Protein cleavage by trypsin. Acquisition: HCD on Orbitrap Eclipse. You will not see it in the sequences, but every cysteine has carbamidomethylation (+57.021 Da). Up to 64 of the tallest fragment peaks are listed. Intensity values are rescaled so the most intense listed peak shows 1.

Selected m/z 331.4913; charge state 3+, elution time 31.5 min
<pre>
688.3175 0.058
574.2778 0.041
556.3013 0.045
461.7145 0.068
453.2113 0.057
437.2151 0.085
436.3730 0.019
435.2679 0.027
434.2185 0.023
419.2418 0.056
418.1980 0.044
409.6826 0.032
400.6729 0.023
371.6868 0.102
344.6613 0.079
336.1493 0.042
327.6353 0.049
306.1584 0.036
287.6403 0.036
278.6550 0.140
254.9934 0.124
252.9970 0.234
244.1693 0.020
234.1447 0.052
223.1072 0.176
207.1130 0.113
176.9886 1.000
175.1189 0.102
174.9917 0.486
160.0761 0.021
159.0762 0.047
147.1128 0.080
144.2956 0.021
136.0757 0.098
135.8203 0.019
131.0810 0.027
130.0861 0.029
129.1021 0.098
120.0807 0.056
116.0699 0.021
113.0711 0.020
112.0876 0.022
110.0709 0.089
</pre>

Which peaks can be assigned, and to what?
Imm-H 110.07 | Imm-R-NH3 112.09 | Imm-Y 136.08 | y1 175.12 | a2 223.11 | y4(2+) 278.66 | y2 306.16 | y6(2+) 371.69 | b7-H2O(2+) 400.67 | b7(2+) 409.68 | y3 419.24 | int(GEHL) 437.22 | y7(2+) 453.21 | y4 556.30

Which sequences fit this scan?
SYGEHLMR - 0.99

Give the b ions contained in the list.
b7.